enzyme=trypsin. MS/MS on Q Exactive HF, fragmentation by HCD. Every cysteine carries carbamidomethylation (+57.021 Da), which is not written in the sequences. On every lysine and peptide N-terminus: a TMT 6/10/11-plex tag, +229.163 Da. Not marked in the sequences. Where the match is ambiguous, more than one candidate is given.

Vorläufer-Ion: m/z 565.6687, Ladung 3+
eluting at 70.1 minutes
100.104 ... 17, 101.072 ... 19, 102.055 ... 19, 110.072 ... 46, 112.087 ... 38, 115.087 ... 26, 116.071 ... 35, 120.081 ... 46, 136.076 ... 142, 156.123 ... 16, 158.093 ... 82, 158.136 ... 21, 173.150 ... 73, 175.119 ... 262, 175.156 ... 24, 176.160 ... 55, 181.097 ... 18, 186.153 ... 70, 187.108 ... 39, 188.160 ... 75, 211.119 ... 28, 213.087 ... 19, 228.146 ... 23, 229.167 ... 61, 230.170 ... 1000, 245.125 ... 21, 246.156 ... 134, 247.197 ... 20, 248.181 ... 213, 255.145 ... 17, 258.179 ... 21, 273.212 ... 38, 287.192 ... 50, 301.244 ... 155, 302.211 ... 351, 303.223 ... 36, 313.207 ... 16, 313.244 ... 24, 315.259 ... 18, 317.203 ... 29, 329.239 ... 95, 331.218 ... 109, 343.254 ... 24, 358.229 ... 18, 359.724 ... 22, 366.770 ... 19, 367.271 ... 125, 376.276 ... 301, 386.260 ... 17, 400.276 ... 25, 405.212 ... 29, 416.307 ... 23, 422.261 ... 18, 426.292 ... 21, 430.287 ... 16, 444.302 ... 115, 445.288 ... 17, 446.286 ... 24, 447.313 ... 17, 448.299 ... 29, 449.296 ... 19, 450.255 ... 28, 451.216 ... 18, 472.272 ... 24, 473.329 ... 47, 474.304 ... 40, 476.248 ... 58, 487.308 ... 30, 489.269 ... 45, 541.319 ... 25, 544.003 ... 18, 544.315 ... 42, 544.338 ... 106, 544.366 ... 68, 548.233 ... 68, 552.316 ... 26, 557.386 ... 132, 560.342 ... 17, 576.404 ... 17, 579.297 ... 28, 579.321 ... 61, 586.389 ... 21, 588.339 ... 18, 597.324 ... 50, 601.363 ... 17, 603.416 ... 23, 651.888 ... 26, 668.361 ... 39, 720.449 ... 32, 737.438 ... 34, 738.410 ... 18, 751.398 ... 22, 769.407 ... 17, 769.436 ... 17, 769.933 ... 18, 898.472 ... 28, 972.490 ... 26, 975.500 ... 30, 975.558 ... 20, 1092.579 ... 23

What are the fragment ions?
376.276 y1 | 603.416 y3 | 302.211 y3²⁺ | 359.724 y4²⁺ | 331.218 b1 | 444.302 b2 | 557.386 b3 | 720.449 b4 | 1092.579 b7 | 258.179 y2-NH3²⁺ | 586.389 y3-NH3 | 426.292 b2-H2O | 303.223 a1 | 416.307 a2 | 405.212 LYQ internal | 101.072 immonium Q | 102.055 immonium E | 112.087 immonium R-NH3 | 136.076 immonium Y | 230.170 intact tag

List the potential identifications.
- TILYQEDARK (confidence 99%)

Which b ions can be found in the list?
b1, b2, b3, b4 and b7.

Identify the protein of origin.
Chaperonin GroEL, chloroplastic (groEL, Q4G3D5), residues 5 to 14.

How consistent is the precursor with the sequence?
The m/z should be 565.6662 in theory, so the error is +4.4 ppm.

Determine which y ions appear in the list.
y1, y3 and y4.